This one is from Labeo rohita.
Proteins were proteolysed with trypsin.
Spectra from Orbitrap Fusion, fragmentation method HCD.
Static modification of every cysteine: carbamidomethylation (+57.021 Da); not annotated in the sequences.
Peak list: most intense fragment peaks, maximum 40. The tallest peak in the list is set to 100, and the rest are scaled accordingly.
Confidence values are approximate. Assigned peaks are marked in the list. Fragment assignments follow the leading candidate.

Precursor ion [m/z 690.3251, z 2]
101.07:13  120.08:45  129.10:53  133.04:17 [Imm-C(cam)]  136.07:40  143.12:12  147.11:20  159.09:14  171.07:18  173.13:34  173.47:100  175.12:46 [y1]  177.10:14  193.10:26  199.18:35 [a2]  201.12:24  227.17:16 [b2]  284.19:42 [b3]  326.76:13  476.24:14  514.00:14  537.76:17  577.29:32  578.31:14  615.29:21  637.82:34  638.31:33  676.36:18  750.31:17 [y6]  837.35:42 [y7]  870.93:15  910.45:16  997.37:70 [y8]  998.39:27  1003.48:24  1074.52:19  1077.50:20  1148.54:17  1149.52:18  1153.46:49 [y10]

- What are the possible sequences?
  LLGVCSSVDNCR (0.99)